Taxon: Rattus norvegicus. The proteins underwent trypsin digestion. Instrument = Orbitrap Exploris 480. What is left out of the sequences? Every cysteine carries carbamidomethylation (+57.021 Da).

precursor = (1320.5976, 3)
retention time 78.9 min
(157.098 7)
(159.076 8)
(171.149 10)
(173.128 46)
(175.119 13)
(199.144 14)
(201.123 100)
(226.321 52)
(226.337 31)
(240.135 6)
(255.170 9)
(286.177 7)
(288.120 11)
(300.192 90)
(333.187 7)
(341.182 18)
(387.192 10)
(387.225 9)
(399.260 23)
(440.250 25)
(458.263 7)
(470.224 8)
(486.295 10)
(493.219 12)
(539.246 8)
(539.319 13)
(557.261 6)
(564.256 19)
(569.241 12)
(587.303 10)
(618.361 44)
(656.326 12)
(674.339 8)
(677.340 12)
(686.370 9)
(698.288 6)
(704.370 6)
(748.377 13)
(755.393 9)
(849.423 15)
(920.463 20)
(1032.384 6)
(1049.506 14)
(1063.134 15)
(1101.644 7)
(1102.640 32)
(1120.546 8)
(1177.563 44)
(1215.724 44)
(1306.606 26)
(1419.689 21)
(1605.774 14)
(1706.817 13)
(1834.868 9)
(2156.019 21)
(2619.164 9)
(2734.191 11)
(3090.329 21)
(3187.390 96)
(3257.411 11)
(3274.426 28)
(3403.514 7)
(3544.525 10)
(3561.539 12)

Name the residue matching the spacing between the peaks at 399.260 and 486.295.
The gap comes to 87.035. The residue that fits is serine (S), residue mass 87.032.

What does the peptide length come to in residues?
Peptide length = 37 residues.

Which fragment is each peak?
159.076: internal SA
171.149: internal VV-CO
173.128: a2
175.119: y1
199.144: internal VV
201.123: b2
286.177: internal VVS
288.120: internal SAE
300.192: b3
333.187: y3
399.260: b4
486.295: b5
493.219: y4
539.319: b6-H2O
564.256: y5
569.241: internal PPQMD
677.340: y6
686.370: b7
748.377: y7
755.393: b8-H2O
849.423: y8
920.463: y9
1049.506: y10
1120.546: y11
1177.563: y12
1306.606: y13
1419.689: y14
1605.774: y15
1706.817: y16
1834.868: y17
2156.019: y20
2619.164: y24
2734.191: y25
3090.329: y28
3187.390: y29
3257.411: y30-NH3
3274.426: y30
3544.525: y33-NH3
3561.539: y33

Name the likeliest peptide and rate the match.
TVVVSAESPPQMDESSCPSHQTWLEGAEATALACSAR, confident, 99%

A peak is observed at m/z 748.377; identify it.
mz=748.377; ion=y7; description=the last 7 residues (ALACSAR), charge 1+

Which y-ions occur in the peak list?
y1, y3, y4, y5, y6, y7, y8, y9, y10, y11, y12, y13, y14, y15, y16, y17, y20, y24, y25, y28, y29, y30 and y33.

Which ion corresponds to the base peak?
m/z 201.123 is assigned as b2, that is, the first 2 residues (TV), charge 1+.

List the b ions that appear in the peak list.
b2, b3, b4, b5 and b7.